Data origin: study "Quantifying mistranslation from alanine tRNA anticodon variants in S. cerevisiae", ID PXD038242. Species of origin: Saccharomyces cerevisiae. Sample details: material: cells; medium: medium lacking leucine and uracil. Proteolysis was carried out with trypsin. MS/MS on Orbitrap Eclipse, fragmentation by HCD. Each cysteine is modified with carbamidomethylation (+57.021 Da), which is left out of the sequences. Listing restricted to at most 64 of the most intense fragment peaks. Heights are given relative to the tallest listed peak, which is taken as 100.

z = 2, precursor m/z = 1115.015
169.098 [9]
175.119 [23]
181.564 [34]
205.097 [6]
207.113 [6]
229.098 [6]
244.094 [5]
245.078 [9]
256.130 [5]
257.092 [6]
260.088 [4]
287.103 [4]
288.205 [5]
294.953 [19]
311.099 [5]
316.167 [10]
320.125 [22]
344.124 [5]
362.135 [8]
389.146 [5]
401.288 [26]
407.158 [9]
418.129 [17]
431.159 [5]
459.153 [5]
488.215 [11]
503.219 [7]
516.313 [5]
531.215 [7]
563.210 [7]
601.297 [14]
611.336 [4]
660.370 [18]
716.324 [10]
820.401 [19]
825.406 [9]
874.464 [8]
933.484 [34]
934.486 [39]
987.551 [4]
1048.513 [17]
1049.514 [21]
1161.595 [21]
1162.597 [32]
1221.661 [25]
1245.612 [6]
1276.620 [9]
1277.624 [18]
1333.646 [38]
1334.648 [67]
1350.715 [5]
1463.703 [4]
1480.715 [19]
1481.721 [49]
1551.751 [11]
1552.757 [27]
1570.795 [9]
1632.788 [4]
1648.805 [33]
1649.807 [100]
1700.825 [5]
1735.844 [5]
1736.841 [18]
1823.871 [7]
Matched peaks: 934.49 = y8 M+1 | 1333.65 = y12 | 933.48 = y8 | 1648.81 = y15 | 401.29 = y3 | 175.12 = y1 | 320.13 = b3 | 1161.60 = y10 | 1049.51 = y9 M+1 | 820.40 = y7 | 1480.72 = y13 | 660.37 = y6 | 1048.51 = y9 | 601.30 = int PAFGDL | 1551.75 = y14 | 488.22 = int PAFGD | 316.17 = int PAF | 1276.62 = y11 | 407.16 = b4 | 563.21 = b6-H2O | 205.10 = b2 | 389.15 = b4-H2O | 516.31 = y4 | 256.13 = int SPA | 1735.84 = y16 | 288.21 = y2 | 260.09 = int GDS
Assignment: FGDSSSPAFGDLDLCGSDLIR
ID confidence: secure
Modified residues: only the fixed ones; Elemental formula: C95H145N25O35S; Monoisotopic mass: 2228.0056 Da; Protein: Methylenetetrahydrofolate reductase 2 (MET13, P53128); Protein positions: 358-378; Precursor neutral mass: 2228.015 Da